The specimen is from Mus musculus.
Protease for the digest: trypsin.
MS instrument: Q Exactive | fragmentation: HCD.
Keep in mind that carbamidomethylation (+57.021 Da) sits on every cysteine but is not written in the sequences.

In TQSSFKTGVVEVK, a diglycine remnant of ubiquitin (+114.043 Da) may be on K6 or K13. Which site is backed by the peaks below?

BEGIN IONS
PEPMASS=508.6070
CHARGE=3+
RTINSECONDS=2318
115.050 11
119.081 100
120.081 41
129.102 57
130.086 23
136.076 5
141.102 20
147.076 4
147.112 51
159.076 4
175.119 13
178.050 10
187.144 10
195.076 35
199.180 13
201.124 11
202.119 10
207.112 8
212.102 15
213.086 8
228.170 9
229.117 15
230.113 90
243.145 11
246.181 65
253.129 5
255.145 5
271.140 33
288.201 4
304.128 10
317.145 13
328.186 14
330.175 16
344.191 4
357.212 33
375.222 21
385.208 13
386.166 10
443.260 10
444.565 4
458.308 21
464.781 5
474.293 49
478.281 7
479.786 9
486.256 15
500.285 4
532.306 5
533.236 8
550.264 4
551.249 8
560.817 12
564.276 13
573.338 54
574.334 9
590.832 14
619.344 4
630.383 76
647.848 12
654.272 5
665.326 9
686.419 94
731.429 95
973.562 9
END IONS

K6 fits y2+ at 246.181, y6+ at 630.383 and y7+ at 731.429; the alternative, K13, fails to. It is on K6, making the peptide TQSSFK[GG]TGVVEVK.

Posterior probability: 0.99
Fragment assignments:
120.081  immonium F
129.102  y1-H2O+
130.086  y1-NH3+
147.112  y1+
159.076  internal TG
201.124  internal VE-CO
202.119  a2+
212.102  b2-H2O+
213.086  b2-NH3+
228.170  y2-H2O+
229.117  internal VE
230.113  b2+
246.181  y2+
317.145  b3+
328.186  internal VVE
344.191  internal K[GG]T
357.212  y3-H2O+
375.222  y3+
385.208  internal GVVE
386.166  b4-H2O+
474.293  y4+
478.281  y8-H2O++
500.285  internal K[GG]TGV
533.236  b5-H2O+
551.249  b5+
560.817  y9++
564.276  internal SSFK[GG]
630.383  y6+
647.848  y11++
731.429  y7+
973.562  y8+